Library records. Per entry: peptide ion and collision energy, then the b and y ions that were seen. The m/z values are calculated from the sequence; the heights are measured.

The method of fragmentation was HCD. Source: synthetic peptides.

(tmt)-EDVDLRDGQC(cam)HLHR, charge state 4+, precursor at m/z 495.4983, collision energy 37
156.593	2	y2++
175.119	44	y1
213.135	3	y3++
281.664	9	y4++
312.178	35	y2
359.213	6	b1
361.679	5	y5++
425.262	45	y3
431.219	83	y10+++
454.219	4	y7++
474.240	35	b2
479.264	4	b6++
502.585	4	y12+++
511.733	4	y8++
536.777	6	b7++
562.321	22	y4
565.288	6	b8++
573.308	10	b3
629.317	22	b9++
646.325	4	y10++
688.335	100	b4
703.839	5	y11++
709.333	20	b10++
722.352	5	y5
777.862	8	b11++
801.419	2	b5
810.887	4	y13++
834.404	4	b12++

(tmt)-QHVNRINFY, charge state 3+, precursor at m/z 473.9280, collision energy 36
120.081	83	imm F
182.081	24	y1
248.147	15	b2++
297.682	4	b3++
329.150	7	y2
354.703	5	b4++
358.229	65	b1
432.754	37	b5++
489.296	9	b6++
495.288	67	b2
546.317	100	b7++
594.356	10	b3
619.851	4	b8++
708.399	6	b4
712.378	3	y5
826.421	43	y6
925.489	17	y7
1091.627	3	b7

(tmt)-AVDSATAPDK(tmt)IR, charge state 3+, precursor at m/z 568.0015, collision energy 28
175.119	39	y1
288.203	3	y2
301.207	18	b1
323.234	100	y3++
400.276	8	b2
429.274	18	y5++
464.793	11	y6++
515.303	66	b3
550.835	3	y8++
594.351	87	y9++
602.335	11	b4
651.864	8	y10++
673.372	13	b5
701.399	11	y11++
707.901	8	b10++
764.443	16	b11++
845.457	8	b7
857.541	13	y5
1057.536	8	b9

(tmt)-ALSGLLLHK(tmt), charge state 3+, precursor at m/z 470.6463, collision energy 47
257.171	40	y2++
301.207	43	b1
313.713	1	y3++
376.276	87	y1
414.291	27	b2
501.323	36	b3
513.335	34	y2
558.345	100	b4
626.419	5	y3
671.429	29	b5
784.513	4	b6

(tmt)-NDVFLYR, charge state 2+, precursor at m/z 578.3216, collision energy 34
175.119	92	y1
338.182	8	y2
344.213	12	b1
451.266	5	y3
459.240	100	b2
558.308	54	b3
598.335	11	y4
697.403	76	y5
705.377	95	b4
812.430	11	y6
818.461	75	b5
981.524	20	b6

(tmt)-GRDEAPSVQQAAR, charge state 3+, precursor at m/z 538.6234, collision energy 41
175.119	84	y1
222.150	20	b2++
246.156	13	y2
279.664	88	b3++
287.192	2	b1
317.193	22	y3
344.185	100	b4++
379.703	25	b5++
380.209	4	y7++
428.230	32	b6++
428.735	19	y8++
445.252	35	y4
471.746	76	b7++
521.280	58	b8++
558.320	11	b3
573.310	63	y5
585.309	90	b9++
649.339	50	b10++
664.339	2	y12++
672.379	36	y6
684.857	14	b11++
687.362	12	b4
720.376	17	b12++
758.399	13	b5
759.411	67	y7
855.452	2	b6
856.464	96	y8
927.501	33	y9
942.484	13	b7
1041.553	9	b8
1056.543	18	y10
1169.611	9	b9
1171.570	7	y11

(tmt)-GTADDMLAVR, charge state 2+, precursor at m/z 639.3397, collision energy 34
175.119	100	y1
274.187	7	y2
287.192	13	b1
345.224	3	y3
388.239	13	b2
458.309	6	y4
459.276	7	b3
574.303	41	b4
589.349	91	y5
689.330	89	b5
704.376	42	y6
819.403	6	y7
820.371	48	b6
890.440	6	y8
933.455	25	b7
991.488	4	y9
1004.492	30	b8
1103.560	15	b9

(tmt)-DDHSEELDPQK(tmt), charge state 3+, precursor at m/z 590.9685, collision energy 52
299.145	39	b3++
301.197	2	y3++
342.661	19	b4++
345.197	20	b1
376.276	33	y1
407.182	4	b5++
460.224	100	b2
471.704	1	b6++
504.334	19	y2
597.283	13	b3
601.387	17	y3
684.315	3	b4
813.358	2	b5

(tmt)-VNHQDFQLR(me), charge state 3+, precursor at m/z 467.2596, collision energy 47
189.135	58	y1
290.674	14	b3++
302.219	11	y2
329.239	77	b1
346.690	1	y5++
354.703	3	b4++
412.217	6	b5++
430.277	9	y3
443.282	100	b2
577.346	16	y4
580.340	7	b3
692.373	7	y5
820.431	2	y6

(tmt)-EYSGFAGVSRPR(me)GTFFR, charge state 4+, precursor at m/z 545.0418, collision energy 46
175.119	66	y1
322.187	7	y2
350.870	2	y8+++
359.213	90	b1
431.911	2	y11+++
447.751	9	y7++
455.590	3	y12+++
469.256	6	y3
504.613	1	y13+++
522.276	48	b2
523.620	2	y14+++
552.630	2	y15+++
569.317	7	y9++
570.303	7	y4
606.985	2	y16+++
609.308	54	b3
627.325	20	y5
642.333	1	b10++
647.362	3	y11++
666.330	100	b4
668.349	5	b16+++
682.881	3	y12++
804.428	2	b13++
813.398	17	b5
828.442	2	y15++
884.435	3	b6
894.494	1	y7
909.974	2	y16++
941.457	6	b7

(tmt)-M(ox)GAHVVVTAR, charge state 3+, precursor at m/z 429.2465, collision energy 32
175.119	12	y1
246.156	3	y2
321.665	69	b4++
347.204	14	y3
371.199	14	b5++
377.206	1	b1
391.238	4	y7++
420.734	5	b6++
434.227	7	b2
446.272	52	y4
455.267	2	y9++
470.268	2	b7++
505.264	31	b3
545.341	100	y5
642.323	20	b4
644.409	38	y6
781.468	2	y7

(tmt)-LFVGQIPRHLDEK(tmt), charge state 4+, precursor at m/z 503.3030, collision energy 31
343.254	10	b1
375.219	7	y7+++
376.276	11	y1
412.914	2	y8+++
426.594	1	b9+++
464.289	1	b10+++
474.607	2	y10+++
490.323	36	b2
502.631	5	b11+++
505.318	18	y2
513.798	2	y6++
562.325	100	y7++
570.858	5	b8++
589.391	20	b3
618.867	17	y8++
620.345	19	y3
639.388	13	b9++
646.413	16	b4
682.896	9	y9++
711.407	16	y10++
733.429	4	y4
753.443	1	b11++
760.941	1	y11++
774.471	34	b5
870.488	3	y5
887.555	3	b6